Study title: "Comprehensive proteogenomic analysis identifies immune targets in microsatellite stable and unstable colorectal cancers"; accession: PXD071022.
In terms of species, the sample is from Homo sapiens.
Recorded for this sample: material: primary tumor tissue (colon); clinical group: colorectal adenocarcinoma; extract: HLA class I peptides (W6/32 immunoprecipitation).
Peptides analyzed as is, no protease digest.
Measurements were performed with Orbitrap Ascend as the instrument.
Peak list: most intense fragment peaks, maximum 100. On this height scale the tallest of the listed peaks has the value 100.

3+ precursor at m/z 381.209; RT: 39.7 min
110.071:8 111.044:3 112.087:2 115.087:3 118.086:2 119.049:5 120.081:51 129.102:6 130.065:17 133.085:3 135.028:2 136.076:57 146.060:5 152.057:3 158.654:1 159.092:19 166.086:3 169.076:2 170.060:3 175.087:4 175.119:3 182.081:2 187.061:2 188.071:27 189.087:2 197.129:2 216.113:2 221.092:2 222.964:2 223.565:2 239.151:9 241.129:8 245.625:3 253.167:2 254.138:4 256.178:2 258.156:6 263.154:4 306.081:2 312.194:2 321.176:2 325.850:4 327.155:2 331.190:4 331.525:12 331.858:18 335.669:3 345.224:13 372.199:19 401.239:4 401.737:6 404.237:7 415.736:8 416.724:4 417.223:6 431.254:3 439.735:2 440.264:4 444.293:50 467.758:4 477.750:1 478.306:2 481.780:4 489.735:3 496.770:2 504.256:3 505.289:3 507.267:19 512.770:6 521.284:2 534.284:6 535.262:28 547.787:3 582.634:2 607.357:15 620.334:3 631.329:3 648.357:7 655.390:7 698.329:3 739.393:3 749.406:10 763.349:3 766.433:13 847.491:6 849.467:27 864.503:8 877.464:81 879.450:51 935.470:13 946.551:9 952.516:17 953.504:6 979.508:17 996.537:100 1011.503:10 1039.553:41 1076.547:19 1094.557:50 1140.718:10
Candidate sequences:
  TRNYYVRAV	99%
PTMs: none
Theoretical neutral mass: 1140.6040 Da
Share of listed intensity explained: 22%
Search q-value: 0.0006
Protein's organism: Homo sapiens
What each peak is: 118.086 is y1, 345.224 is y3, 444.293 is y4, 607.357 is y5, 258.156 is b2, 372.199 is b3, 535.262 is b4, 698.329 is b5, 953.504 is b7, 512.770 is b8^2, 241.129 is b2-NH3, 504.256 is b8-NH3^2, 507.267 is a4, 112.087 is immonium R-NH3, 136.076 is immonium Y